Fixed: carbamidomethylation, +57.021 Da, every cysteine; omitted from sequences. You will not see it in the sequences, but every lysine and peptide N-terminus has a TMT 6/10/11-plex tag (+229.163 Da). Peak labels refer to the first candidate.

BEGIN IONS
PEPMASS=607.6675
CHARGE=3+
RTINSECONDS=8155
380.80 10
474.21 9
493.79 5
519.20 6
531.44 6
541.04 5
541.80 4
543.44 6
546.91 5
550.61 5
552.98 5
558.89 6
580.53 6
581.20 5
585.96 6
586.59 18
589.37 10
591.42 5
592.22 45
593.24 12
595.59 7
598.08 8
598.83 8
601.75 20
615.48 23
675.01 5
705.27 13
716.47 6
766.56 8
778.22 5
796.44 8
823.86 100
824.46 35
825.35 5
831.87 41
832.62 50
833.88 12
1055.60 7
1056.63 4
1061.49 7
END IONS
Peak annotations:
380.80 y4(2+)
558.89 y7(2+) +LNE
615.48 y8(2+) +I
716.47 y10(2+) +SD
592.22 b3 +CSD
705.27 b4 +I
1061.49 b7 +LNE
531.44 b7(2+)
766.56 b9(2+) +IK
823.86 b10(2+) +D
601.75 p-H2O(3+)
593.24 b3 13C
Sequences that fit:
- CSDILNEIKDR (almost certain)
Modifications: only the fixed ones
Chemical formula: C71[13C]8H135N19[15N]2O25S
Theoretical neutral mass: 1819.9868 Da
Precursor mass error: -3.4 ppm
Matched intensity: 46%
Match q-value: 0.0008
Protein match: Complement component C8 beta chain (C8b, P55314)
Location: 402-412
Taxon: Rattus norvegicus
Neutral mass: 1819.981 Da
Residues whose order the peaks leave open: S2-D3, L5-E7, I8-K9

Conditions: The sample material stems from Rattus norvegicus. Experimental condition: strain: Han Wistar (RjHan:WI); time: 12 weeks on diet; diet: CDAA and CSAA animals mixed in one TMT plex. Proteins were proteolysed with trypsin. MS/MS on Orbitrap Fusion Lumos, fragmentation by CID. Expect fragment mass errors of up to 0.5 m/z.